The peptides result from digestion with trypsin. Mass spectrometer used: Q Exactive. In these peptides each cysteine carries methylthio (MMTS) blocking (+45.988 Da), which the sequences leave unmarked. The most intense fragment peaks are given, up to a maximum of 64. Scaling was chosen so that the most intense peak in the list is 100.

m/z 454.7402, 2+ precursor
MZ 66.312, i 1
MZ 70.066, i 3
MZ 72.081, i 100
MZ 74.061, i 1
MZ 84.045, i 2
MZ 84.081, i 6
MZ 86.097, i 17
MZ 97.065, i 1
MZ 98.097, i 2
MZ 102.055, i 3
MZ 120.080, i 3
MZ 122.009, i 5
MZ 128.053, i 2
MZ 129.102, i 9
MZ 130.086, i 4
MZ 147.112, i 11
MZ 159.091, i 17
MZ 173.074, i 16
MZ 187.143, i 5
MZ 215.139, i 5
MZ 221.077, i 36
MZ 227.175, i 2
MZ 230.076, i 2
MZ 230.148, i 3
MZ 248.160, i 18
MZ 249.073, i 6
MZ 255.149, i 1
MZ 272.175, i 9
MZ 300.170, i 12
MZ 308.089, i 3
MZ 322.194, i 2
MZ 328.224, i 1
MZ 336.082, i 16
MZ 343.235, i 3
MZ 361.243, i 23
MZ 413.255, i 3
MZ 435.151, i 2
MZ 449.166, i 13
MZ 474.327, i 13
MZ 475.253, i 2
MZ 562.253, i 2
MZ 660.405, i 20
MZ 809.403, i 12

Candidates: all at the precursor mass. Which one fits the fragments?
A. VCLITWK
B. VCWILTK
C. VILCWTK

Answer: B
A count of matched b and y ions gives 4 for A, 8 for B and 3 for C.

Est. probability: 0.99
Marked peaks: 147.112 [y1]; 248.160 [y2]; 361.243 [y3]; 474.327 [y4]; 660.405 [y5]; 809.403 [y6]; 249.073 [b2]; 435.151 [b3]; 129.102 [y1-H2O]; 130.086 [y1-NH3]; 230.148 [y2-H2O]; 343.235 [y3-H2O]; 322.194 [y5-NH3^2]; 221.077 [a2]; 187.143 [internal LT-CO]; 215.139 [internal LT]; 227.175 [internal IL]; 272.175 [internal WI-CO]; 300.170 [internal WI]; 308.089 [internal CW-CO]; 328.224 [internal ILT]; 336.082 [internal CW]; 413.255 [internal WIL]; 449.166 [internal CWI]; 562.253 [internal CWIL]; 72.081 [immonium V]; 74.061 [immonium T]; 84.081 [immonium K-NH3]; 86.097 [immonium L/I]; 159.091 [immonium W]